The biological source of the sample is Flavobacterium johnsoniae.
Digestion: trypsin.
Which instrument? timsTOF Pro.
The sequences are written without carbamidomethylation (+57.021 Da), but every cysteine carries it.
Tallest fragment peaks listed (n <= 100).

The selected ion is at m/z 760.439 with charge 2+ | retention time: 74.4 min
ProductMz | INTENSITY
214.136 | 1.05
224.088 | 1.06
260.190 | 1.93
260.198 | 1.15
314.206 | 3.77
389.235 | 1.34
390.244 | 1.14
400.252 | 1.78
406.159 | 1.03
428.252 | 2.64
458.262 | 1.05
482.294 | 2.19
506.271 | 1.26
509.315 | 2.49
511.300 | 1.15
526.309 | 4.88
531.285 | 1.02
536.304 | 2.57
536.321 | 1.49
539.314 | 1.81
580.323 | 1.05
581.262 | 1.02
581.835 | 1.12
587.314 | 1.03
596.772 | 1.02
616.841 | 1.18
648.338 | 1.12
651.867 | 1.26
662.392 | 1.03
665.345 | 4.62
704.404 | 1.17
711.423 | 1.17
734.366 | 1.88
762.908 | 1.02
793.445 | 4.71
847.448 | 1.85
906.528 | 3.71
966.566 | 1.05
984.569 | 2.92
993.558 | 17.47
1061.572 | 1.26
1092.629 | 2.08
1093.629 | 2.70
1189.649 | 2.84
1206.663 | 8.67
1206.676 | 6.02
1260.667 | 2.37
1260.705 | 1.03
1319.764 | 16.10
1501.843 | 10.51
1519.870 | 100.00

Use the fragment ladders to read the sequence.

In neutral form, the 2+ precursor at m/z 760.439 has a mass of 1518.863 Da.

y ions in order from the C-terminus, measured from water plus a proton (19.018):
y2 260.198: +241.180 = tentatively K + L/I, order unknown
y3 389.235: +129.037 = E
y4 536.304: +147.069 = F
y5 665.345: +129.041 = E
y6 793.445: +128.100 = K
y7 906.528: +113.083 = L/I
y8 993.558: +87.030 = S
y9 1092.629: +99.071 = V
y10 1206.676: +114.047 = N
y11 1319.764: +113.088 = L/I
Gap from the last y ion to MH+: 200.11 = tentatively L/I + S, or T + V, order unknown

b series | from N-terminus | start H+ (1.007):
b(n) 314.206: +313.199 = a gap (residues unknown)
b(n) 428.252: +114.046 = N
b(n) 984.569: +556.317 = a gap (residues unknown)
b(n) 1260.667: +276.098 = tentatively E + F, order unknown
What is left from the last b ion to MH+ less water: 241.19 = tentatively K + L/I, order unknown

Reading, N- to C-terminus: <gap 200.11>LNVSLKEFE<gap 241.180> (unresolved stretches are given as masses). L stands for leucine or isoleucine, which have the same mass.

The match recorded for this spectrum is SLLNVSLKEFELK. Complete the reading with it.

200.11: SL, 200.116 by calculation
241.180: LK, 241.179 by calculation
Whole peptide: calculated 1518.866 Da, measured 1518.863.

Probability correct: 99%
Peak identities: 1519.870 = prec; 993.558 = y(8); 1319.764 = y(11); 1206.676 = y(10); 793.445 = y(6); 665.345 = y(5); 314.206 = b(3); 906.528 = y(7); 984.569 = b(9); 1189.649 = y(10)-NH3; 1093.629 = y(9) 13C; 428.252 = b(4); 536.304 = y(4); 509.315 = b(5)-H2O; 1260.667 = b(11); 1092.629 = y(9); 400.252 = a(4); 389.235 = y(3); 651.867 = y(11)-NH3 2+; 260.198 = y(2); 458.262 = internal SLKE; 966.566 = b(9)-H2O; 406.159 = internal EFE